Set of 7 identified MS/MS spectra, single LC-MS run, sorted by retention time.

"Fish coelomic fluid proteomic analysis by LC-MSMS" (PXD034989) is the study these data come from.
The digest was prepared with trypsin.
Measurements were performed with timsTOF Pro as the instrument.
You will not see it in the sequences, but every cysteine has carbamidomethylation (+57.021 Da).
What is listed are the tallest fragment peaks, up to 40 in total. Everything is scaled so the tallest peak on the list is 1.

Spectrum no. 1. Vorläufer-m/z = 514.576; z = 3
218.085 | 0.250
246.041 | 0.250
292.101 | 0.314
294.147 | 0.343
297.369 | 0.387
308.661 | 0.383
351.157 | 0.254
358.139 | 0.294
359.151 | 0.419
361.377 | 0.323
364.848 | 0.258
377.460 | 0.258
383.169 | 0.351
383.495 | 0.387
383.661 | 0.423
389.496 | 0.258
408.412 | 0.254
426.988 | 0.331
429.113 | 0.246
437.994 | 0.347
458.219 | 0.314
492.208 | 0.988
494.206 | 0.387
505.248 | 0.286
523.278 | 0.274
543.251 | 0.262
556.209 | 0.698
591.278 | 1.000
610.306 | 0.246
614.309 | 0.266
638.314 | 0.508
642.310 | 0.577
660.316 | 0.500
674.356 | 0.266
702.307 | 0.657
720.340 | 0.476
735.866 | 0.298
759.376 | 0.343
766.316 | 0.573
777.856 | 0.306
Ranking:
  VDKDTTVQVDM[+15.9949]M[+15.9949]K 90%
Marked peaks:
218.085 | 0.250 n/a
246.041 | 0.250 n/a
292.101 | 0.314 n/a
294.147 | 0.343 y2
297.369 | 0.387 n/a
308.661 | 0.383 n/a
351.157 | 0.254 n/a
358.139 | 0.294 n/a
359.151 | 0.419 internal DKD
361.377 | 0.323 n/a
364.848 | 0.258 n/a
377.460 | 0.258 n/a
383.169 | 0.351 y6-H2O^2
383.495 | 0.387 n/a
383.661 | 0.423 y6-NH3^2
389.496 | 0.258 n/a
408.412 | 0.254 n/a
426.988 | 0.331 n/a
429.113 | 0.246 n/a
437.994 | 0.347 n/a
458.219 | 0.314 b4
492.208 | 0.988 y4-CH4SO
494.206 | 0.387 n/a
505.248 | 0.286 n/a
523.278 | 0.274 n/a
543.251 | 0.262 n/a
556.209 | 0.698 y4
591.278 | 1.000 y5-CH4SO
610.306 | 0.246 n/a
614.309 | 0.266 n/a
638.314 | 0.508 n/a
642.310 | 0.577 b6-H2O
660.316 | 0.500 b6
674.356 | 0.266 n/a
702.307 | 0.657 n/a
720.340 | 0.476 n/a
735.866 | 0.298 n/a
759.376 | 0.343 b7
766.316 | 0.573 y6-NH3
777.856 | 0.306 n/a

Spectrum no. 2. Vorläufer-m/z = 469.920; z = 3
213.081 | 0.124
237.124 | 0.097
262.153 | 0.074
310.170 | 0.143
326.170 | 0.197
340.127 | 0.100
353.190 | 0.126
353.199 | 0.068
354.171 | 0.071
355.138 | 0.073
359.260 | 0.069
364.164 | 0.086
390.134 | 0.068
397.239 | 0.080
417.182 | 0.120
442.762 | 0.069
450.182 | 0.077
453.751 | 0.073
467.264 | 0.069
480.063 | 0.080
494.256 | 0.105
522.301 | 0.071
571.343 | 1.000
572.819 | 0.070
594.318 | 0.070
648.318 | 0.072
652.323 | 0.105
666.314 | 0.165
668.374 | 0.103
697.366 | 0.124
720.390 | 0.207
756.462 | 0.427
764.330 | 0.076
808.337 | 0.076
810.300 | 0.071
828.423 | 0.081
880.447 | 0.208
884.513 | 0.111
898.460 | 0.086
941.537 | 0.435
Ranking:
  TYTTGQGKPDLVK 90%
Marked peaks:
213.081 | 0.124 n/a
237.124 | 0.097 a2
262.153 | 0.074 n/a
310.170 | 0.143 n/a
326.170 | 0.197 internal PDL
340.127 | 0.100 n/a
353.190 | 0.126 n/a
353.199 | 0.068 n/a
354.171 | 0.071 n/a
355.138 | 0.073 n/a
359.260 | 0.069 y3
364.164 | 0.086 n/a
390.134 | 0.068 n/a
397.239 | 0.080 n/a
417.182 | 0.120 n/a
442.762 | 0.069 y8^2
450.182 | 0.077 n/a
453.751 | 0.073 n/a
467.264 | 0.069 n/a
480.063 | 0.080 n/a
494.256 | 0.105 n/a
522.301 | 0.071 n/a
571.343 | 1.000 y5
572.819 | 0.070 n/a
594.318 | 0.070 n/a
648.318 | 0.072 n/a
652.323 | 0.105 n/a
666.314 | 0.165 n/a
668.374 | 0.103 n/a
697.366 | 0.124 n/a
720.390 | 0.207 n/a
756.462 | 0.427 y7
764.330 | 0.076 n/a
808.337 | 0.076 n/a
810.300 | 0.071 n/a
828.423 | 0.081 n/a
880.447 | 0.208 n/a
884.513 | 0.111 y8
898.460 | 0.086 n/a
941.537 | 0.435 y9

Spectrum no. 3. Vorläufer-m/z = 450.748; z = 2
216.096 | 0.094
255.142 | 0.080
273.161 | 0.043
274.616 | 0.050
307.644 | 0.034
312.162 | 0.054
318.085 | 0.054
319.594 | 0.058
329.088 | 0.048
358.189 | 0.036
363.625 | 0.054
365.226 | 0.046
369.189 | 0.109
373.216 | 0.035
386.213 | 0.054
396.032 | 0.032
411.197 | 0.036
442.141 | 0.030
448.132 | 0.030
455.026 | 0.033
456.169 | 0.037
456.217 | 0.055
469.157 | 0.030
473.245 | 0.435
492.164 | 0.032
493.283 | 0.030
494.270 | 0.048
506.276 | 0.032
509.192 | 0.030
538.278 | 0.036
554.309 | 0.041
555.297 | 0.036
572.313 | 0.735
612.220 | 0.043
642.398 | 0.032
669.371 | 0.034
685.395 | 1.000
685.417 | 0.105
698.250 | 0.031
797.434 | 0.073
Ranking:
  SQIVSGGPR 99%
Marked peaks:
216.096 | 0.094 b2
255.142 | 0.080 y2-NH3
273.161 | 0.043 n/a
274.616 | 0.050 n/a
307.644 | 0.034 n/a
312.162 | 0.054 y3-NH3
318.085 | 0.054 n/a
319.594 | 0.058 n/a
329.088 | 0.048 n/a
358.189 | 0.036 n/a
363.625 | 0.054 n/a
365.226 | 0.046 n/a
369.189 | 0.109 y4-NH3
373.216 | 0.035 n/a
386.213 | 0.054 y4
396.032 | 0.032 n/a
411.197 | 0.036 n/a
442.141 | 0.030 n/a
448.132 | 0.030 n/a
455.026 | 0.033 n/a
456.169 | 0.037 n/a
456.217 | 0.055 y5-NH3
469.157 | 0.030 n/a
473.245 | 0.435 y5
492.164 | 0.032 n/a
493.283 | 0.030 n/a
494.270 | 0.048 n/a
506.276 | 0.032 n/a
509.192 | 0.030 n/a
538.278 | 0.036 n/a
554.309 | 0.041 y6-H2O
555.297 | 0.036 n/a
572.313 | 0.735 n/a
612.220 | 0.043 n/a
642.398 | 0.032 n/a
669.371 | 0.034 n/a
685.395 | 1.000 y7
685.417 | 0.105 n/a
698.250 | 0.031 n/a
797.434 | 0.073 n/a

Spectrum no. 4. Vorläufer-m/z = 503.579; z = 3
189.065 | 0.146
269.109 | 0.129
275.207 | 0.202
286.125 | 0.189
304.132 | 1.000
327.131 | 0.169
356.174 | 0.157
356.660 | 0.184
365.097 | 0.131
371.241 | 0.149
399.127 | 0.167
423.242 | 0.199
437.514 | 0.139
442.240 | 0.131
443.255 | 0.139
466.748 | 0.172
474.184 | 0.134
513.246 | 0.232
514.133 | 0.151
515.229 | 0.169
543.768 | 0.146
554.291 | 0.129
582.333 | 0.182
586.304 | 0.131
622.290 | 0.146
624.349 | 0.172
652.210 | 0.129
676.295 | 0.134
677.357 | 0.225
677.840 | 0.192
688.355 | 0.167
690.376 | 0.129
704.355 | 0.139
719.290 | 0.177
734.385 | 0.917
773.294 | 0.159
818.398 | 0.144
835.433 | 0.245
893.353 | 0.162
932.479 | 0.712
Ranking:
  M[+15.9949]GVLCPTGCELKK 99%
Marked peaks:
189.065 | 0.146 n/a
269.109 | 0.129 n/a
275.207 | 0.202 y2
286.125 | 0.189 b3-H2O
304.132 | 1.000 b3
327.131 | 0.169 n/a
356.174 | 0.157 n/a
356.660 | 0.184 n/a
365.097 | 0.131 n/a
371.241 | 0.149 n/a
399.127 | 0.167 n/a
423.242 | 0.199 n/a
437.514 | 0.139 n/a
442.240 | 0.131 n/a
443.255 | 0.139 n/a
466.748 | 0.172 y8^2
474.184 | 0.134 n/a
513.246 | 0.232 b5-CH4SO
514.133 | 0.151 n/a
515.229 | 0.169 n/a
543.768 | 0.146 n/a
554.291 | 0.129 n/a
582.333 | 0.182 n/a
586.304 | 0.131 n/a
622.290 | 0.146 n/a
624.349 | 0.172 n/a
652.210 | 0.129 n/a
676.295 | 0.134 n/a
677.357 | 0.225 y5
677.840 | 0.192 n/a
688.355 | 0.167 n/a
690.376 | 0.129 n/a
704.355 | 0.139 n/a
719.290 | 0.177 n/a
734.385 | 0.917 y6
773.294 | 0.159 n/a
818.398 | 0.144 y7-NH3
835.433 | 0.245 y7
893.353 | 0.162 n/a
932.479 | 0.712 y8

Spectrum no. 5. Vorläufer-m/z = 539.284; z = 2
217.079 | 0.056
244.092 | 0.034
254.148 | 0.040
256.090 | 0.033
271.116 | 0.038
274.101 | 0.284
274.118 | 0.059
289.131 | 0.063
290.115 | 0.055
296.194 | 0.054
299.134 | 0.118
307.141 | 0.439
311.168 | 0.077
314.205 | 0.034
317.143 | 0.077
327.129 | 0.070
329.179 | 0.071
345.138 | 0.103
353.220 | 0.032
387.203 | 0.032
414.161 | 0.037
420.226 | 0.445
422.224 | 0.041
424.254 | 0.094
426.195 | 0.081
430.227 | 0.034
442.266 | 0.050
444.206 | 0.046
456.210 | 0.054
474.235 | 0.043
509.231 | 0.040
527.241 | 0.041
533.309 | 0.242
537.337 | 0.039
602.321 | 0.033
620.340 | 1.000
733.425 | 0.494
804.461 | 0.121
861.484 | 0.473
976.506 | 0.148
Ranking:
  TDGAISILCK 99%
Marked peaks:
217.079 | 0.056 b2
244.092 | 0.034 internal DGA
254.148 | 0.040 n/a
256.090 | 0.033 b3-H2O
271.116 | 0.038 n/a
274.101 | 0.284 b3
274.118 | 0.059 internal LC
289.131 | 0.063 y2-H2O
290.115 | 0.055 y2-NH3
296.194 | 0.054 internal ISI-H2O
299.134 | 0.118 n/a
307.141 | 0.439 y2
311.168 | 0.077 n/a
314.205 | 0.034 internal ISI
317.143 | 0.077 a4
327.129 | 0.070 b4-H2O
329.179 | 0.071 internal GAIS
345.138 | 0.103 b4
353.220 | 0.032 n/a
387.203 | 0.032 internal ILC
414.161 | 0.037 n/a
420.226 | 0.445 y3
422.224 | 0.041 n/a
424.254 | 0.094 n/a
426.195 | 0.081 n/a
430.227 | 0.034 n/a
442.266 | 0.050 n/a
444.206 | 0.046 n/a
456.210 | 0.054 n/a
474.235 | 0.043 internal SILC
509.231 | 0.040 n/a
527.241 | 0.041 b6-H2O
533.309 | 0.242 y4
537.337 | 0.039 n/a
602.321 | 0.033 n/a
620.340 | 1.000 y5
733.425 | 0.494 y6
804.461 | 0.121 y7
861.484 | 0.473 y8
976.506 | 0.148 y9

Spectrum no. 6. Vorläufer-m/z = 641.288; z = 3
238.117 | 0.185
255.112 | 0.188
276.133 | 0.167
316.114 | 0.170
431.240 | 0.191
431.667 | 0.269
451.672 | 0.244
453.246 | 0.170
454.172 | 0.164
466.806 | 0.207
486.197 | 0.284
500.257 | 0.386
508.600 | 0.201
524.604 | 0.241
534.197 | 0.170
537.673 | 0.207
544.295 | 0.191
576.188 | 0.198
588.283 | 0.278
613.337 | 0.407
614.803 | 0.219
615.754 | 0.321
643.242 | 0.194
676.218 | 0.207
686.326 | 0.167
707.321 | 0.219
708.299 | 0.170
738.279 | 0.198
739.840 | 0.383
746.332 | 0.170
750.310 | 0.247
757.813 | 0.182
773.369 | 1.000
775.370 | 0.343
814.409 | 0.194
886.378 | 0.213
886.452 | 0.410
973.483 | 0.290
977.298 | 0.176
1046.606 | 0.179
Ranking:
  SPSMMCPGTSLCISHTR 90%
Marked peaks:
238.117 | 0.185 n/a
255.112 | 0.188 n/a
276.133 | 0.167 n/a
316.114 | 0.170 n/a
431.240 | 0.191 n/a
431.667 | 0.269 n/a
451.672 | 0.244 n/a
453.246 | 0.170 n/a
454.172 | 0.164 n/a
466.806 | 0.207 n/a
486.197 | 0.284 n/a
500.257 | 0.386 y4
508.600 | 0.201 n/a
524.604 | 0.241 n/a
534.197 | 0.170 b5
537.673 | 0.207 n/a
544.295 | 0.191 n/a
576.188 | 0.198 n/a
588.283 | 0.278 n/a
613.337 | 0.407 y5
614.803 | 0.219 y11^2
615.754 | 0.321 n/a
643.242 | 0.194 n/a
676.218 | 0.207 b6-H2O
686.326 | 0.167 n/a
707.321 | 0.219 n/a
708.299 | 0.170 n/a
738.279 | 0.198 n/a
739.840 | 0.383 n/a
746.332 | 0.170 n/a
750.310 | 0.247 n/a
757.813 | 0.182 n/a
773.369 | 1.000 y6
775.370 | 0.343 n/a
814.409 | 0.194 n/a
886.378 | 0.213 n/a
886.452 | 0.410 y7
973.483 | 0.290 y8
977.298 | 0.176 n/a
1046.606 | 0.179 n/a

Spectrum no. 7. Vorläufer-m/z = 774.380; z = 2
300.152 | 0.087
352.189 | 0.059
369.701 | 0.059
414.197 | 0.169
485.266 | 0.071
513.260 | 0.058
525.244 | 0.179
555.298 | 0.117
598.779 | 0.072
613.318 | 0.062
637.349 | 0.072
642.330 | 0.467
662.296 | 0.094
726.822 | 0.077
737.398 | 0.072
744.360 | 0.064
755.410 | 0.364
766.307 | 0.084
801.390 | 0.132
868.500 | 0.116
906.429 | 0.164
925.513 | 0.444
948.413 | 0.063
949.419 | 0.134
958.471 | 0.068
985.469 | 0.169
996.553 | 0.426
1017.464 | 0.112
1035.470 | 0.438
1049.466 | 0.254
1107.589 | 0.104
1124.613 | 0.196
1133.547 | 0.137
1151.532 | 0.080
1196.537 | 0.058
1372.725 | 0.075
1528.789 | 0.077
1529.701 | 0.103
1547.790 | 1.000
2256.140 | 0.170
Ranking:
  DALNVEGQNTMDIK 90%
Marked peaks:
300.152 | 0.087 b3
352.189 | 0.059 n/a
369.701 | 0.059 n/a
414.197 | 0.169 b4
485.266 | 0.071 a5
513.260 | 0.058 b5
525.244 | 0.179 n/a
555.298 | 0.117 n/a
598.779 | 0.072 n/a
613.318 | 0.062 n/a
637.349 | 0.072 n/a
642.330 | 0.467 n/a
662.296 | 0.094 n/a
726.822 | 0.077 n/a
737.398 | 0.072 n/a
744.360 | 0.064 n/a
755.410 | 0.364 n/a
766.307 | 0.084 n/a
801.390 | 0.132 n/a
868.500 | 0.116 n/a
906.429 | 0.164 y8
925.513 | 0.444 n/a
948.413 | 0.063 n/a
949.419 | 0.134 n/a
958.471 | 0.068 n/a
985.469 | 0.169 n/a
996.553 | 0.426 n/a
1017.464 | 0.112 y9-H2O
1035.470 | 0.438 y9
1049.466 | 0.254 n/a
1107.589 | 0.104 n/a
1124.613 | 0.196 n/a
1133.547 | 0.137 n/a
1151.532 | 0.080 n/a
1196.537 | 0.058 n/a
1372.725 | 0.075 n/a
1528.789 | 0.077 n/a
1529.701 | 0.103 n/a
1547.790 | 1.000 n/a
2256.140 | 0.170 n/a